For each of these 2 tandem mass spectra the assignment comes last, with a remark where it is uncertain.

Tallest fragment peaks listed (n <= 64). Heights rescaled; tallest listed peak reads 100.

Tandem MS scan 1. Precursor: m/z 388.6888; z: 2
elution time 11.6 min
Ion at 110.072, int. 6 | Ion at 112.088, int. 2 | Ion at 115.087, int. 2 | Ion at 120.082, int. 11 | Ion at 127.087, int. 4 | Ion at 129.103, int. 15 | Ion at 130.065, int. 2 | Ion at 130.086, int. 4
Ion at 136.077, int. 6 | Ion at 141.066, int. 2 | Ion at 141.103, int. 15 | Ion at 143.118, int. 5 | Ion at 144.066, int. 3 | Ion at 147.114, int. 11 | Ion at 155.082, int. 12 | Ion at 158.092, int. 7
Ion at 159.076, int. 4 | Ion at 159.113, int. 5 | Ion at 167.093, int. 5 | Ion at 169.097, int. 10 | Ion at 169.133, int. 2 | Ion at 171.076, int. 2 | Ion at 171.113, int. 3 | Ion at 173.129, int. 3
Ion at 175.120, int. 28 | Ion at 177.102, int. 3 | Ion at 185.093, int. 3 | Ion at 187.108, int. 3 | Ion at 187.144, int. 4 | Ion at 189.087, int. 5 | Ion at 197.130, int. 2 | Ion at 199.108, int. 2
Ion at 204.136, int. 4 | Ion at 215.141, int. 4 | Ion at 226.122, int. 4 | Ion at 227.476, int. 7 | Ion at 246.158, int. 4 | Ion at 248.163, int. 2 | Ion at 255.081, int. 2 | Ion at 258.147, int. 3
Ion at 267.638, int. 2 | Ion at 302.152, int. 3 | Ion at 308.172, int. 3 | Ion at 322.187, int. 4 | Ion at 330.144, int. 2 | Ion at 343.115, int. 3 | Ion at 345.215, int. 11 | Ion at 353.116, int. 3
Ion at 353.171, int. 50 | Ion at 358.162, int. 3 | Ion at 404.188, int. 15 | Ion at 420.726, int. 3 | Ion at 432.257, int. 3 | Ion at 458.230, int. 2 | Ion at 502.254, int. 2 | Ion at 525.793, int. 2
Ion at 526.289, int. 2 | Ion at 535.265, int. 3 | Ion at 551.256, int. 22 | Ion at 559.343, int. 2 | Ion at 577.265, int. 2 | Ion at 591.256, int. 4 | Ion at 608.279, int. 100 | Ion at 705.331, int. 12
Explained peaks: 112.088 is imm R-NH3, 120.082 is imm F, 127.087 is int. PG-CO, 141.103 is a2, 155.082 is int. PG, 158.092 is y1-NH3, 169.097 is b2, 175.120 is y1, 226.122 is b3, 302.152 is int. PGF, 330.144 is y2-NH3, 353.171 is y6++, 404.188 is y3, 551.256 is y4, 591.256 is y5-NH3, 608.279 is y5, 705.331 is y6
Sequences that fit:
#1 APGFGD[+57.0215]R, 75%
#2 other, 25%

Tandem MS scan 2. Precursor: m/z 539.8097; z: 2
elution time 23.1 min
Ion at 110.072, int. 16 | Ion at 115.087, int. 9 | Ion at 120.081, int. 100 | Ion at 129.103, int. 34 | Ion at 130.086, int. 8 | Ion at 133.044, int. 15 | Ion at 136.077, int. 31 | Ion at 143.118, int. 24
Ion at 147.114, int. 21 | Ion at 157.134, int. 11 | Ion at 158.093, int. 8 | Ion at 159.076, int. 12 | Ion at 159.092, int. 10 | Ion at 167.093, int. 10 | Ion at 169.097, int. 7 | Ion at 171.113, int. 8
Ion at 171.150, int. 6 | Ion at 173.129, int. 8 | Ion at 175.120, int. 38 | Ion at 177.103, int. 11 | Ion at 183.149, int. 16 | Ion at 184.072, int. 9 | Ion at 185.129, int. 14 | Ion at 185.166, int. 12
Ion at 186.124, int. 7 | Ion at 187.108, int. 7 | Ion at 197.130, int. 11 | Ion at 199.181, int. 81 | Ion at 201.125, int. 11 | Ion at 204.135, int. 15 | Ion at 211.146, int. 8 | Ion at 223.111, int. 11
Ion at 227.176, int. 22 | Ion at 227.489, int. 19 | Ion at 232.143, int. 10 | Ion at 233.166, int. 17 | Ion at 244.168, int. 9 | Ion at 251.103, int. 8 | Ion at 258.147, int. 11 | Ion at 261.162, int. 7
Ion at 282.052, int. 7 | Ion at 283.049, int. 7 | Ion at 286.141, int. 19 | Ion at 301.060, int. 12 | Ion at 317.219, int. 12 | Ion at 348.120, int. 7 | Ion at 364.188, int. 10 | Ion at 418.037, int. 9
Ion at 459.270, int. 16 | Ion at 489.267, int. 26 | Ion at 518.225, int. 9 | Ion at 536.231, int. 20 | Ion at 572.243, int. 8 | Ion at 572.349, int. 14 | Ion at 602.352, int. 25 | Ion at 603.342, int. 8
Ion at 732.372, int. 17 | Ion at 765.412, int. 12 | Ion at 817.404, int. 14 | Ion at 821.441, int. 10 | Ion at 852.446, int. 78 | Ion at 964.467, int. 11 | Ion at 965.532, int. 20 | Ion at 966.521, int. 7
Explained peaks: 129.103 is y1-H2O, 130.086 is y1-NH3, 136.077 is imm Y, 147.114 is y1, 186.124 is y2-H2O, 187.108 is y2-NH3, 199.181 is a2, 204.135 is y2, 227.176 is b2, 317.219 is y3, 364.188 is int. LSY, 489.267 is y4, 572.349 is b5-H2O, 602.352 is y5, 765.412 is y6, 852.446 is y7, 965.532 is y8
Sequences that fit:
#1 ILSYLD[+57.0215]IGK, 90%
Calculated mass: 1077.6070 Da
Precursor error: -2.0 ppm

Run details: The digesting enzyme was trypsin. The measurements used Q Exactive HF as the mass spectrometer and HCD for fragmentation.